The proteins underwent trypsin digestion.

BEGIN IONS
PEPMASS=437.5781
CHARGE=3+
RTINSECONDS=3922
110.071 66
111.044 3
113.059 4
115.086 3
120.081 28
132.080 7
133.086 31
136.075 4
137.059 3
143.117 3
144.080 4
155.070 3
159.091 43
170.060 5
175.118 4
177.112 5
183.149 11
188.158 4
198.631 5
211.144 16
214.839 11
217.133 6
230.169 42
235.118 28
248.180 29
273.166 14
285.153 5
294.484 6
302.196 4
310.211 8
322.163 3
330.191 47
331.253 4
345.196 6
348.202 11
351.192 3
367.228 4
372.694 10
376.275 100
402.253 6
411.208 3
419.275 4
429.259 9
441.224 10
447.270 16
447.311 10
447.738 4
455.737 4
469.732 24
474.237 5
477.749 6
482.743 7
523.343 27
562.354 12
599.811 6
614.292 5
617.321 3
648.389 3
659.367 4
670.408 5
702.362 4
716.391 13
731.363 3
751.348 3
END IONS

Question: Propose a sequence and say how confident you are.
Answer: HPLVMGNWK(+229.16)
Posterior probability: 98%

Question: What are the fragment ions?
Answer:
mz,ion
376.28,y_1
110.07,imm H
330.19,b_3-H2O
159.09,imm W
230.17,intact tag
235.12,b_2
447.27,b_4
211.14,int PL
273.17,y_2-NH3²⁺
716.39,y_4-NH3
562.35,y_2
183.15,int PL-CO
348.20,b_3
429.26,b_4-H2O
310.21,int PLV
419.28,a_4
659.37,y_3-NH3
617.32,b_6-H2O
731.36,b_7-H2O

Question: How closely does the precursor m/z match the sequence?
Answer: The error is -3.3 ppm relative to the theoretical m/z of 437.5795.

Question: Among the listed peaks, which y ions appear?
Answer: y1 and y2.